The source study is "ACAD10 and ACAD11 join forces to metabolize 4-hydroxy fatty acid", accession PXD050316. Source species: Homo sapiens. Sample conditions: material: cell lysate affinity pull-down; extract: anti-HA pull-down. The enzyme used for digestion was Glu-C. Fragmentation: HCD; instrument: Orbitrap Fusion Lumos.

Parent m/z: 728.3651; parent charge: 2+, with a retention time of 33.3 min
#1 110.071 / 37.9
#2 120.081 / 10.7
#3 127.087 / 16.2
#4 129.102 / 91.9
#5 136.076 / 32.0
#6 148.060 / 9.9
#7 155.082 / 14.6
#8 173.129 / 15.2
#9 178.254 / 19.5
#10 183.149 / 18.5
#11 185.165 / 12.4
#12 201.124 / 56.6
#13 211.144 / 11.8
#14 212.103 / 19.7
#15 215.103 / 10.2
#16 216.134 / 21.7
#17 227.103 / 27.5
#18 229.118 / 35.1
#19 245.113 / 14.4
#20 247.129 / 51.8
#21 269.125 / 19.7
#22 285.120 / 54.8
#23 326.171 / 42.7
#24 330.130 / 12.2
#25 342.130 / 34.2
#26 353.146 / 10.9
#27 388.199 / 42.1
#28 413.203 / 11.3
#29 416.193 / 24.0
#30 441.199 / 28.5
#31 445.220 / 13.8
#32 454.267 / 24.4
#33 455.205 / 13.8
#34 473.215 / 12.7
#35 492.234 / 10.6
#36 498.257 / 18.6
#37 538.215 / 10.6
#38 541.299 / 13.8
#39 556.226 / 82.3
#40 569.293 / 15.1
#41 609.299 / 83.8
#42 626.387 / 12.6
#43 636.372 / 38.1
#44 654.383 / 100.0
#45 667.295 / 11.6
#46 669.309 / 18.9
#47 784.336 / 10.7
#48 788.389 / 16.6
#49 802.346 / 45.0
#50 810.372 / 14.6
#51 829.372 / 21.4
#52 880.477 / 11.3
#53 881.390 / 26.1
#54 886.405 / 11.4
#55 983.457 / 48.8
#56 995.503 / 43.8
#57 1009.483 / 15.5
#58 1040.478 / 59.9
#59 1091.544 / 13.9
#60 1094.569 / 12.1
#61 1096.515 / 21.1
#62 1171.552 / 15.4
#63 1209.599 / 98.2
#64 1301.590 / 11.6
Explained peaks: 247.129 [y2], 802.346 [y7], 201.124 [b2], 654.383 [b6], 880.477 [b8], 995.503 [b9], 498.257 [b9++], 1094.569 [b10], 1209.599 [b11], 229.118 [y2-H2O], 784.336 [y7-H2O], 636.372 [b6-H2O], 173.129 [a2], 626.387 [a6], 326.171 [int(PEV)], 330.130 [int(DVD)], 342.130 [int(PED)], 441.199 [int(VPED)], 454.267 [int(KPEV)], 556.226 [int(PEDVD)], 667.295 [int(PEVPED)], 669.309 [int(PEDVDL)]
Best hit: ISKPEVPEDVDLD
Chance of being right: 0.99
Modifications: none; Formula: C63H102N14O25; Calculated monoisotopic mass: 1454.7141 Da; Matched intensity: 45%; Backbone bonds with an ion: 6 of 12; Protein's organism: Homo sapiens; Cleavage: one end was not made by the enzyme; Order taken from the database: I1-S2, K3-V6, P7-E8, L12-D13